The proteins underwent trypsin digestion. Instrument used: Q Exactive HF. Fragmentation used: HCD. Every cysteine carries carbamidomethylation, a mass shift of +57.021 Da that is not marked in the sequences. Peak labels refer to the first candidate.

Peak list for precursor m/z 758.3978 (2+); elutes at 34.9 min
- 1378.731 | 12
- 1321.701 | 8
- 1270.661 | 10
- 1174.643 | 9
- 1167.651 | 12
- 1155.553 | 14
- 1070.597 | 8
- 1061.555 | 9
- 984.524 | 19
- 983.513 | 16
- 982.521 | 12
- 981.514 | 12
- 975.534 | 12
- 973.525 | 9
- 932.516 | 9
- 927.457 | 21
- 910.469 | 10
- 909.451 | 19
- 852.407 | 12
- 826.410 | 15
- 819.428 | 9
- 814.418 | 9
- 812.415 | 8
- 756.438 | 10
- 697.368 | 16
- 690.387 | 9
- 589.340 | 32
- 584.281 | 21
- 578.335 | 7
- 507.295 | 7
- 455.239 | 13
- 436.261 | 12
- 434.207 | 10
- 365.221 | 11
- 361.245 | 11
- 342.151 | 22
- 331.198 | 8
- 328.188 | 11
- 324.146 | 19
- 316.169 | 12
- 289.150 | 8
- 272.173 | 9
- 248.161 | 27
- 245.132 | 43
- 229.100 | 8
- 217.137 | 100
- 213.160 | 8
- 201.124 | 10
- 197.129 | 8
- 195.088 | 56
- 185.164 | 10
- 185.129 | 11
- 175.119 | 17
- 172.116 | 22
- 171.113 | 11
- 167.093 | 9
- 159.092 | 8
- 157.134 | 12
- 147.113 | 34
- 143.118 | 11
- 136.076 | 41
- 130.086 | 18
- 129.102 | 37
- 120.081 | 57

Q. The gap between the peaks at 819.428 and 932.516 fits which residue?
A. Difference 113.088, in line with leucine or isoleucine (L/I) (residue mass 113.084).

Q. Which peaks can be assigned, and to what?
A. y1 147.113; y2 248.161; y3 361.245; y5 589.340; y6 690.387; y7 819.428; y8 932.516; y9 1061.555; y10 1174.643; y11 1321.701; y12 1378.731; b2 195.088; b4 455.239; b5 584.281; b6 697.368; b7 826.410; b8 927.457; b10 1155.553; y1-H2O 129.102; y1-NH3 130.086; b3-H2O 324.146; b8-H2O 909.451; a2 167.093; int. ML-CO 217.137; int. PM 229.100; int. ML 245.132; F immonium 120.081

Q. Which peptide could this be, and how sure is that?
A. HGFLEIETPMLTK, 0.99

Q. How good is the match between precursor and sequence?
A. Error +0.5 ppm vs. calculated m/z 758.3974.

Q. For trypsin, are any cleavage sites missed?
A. None present.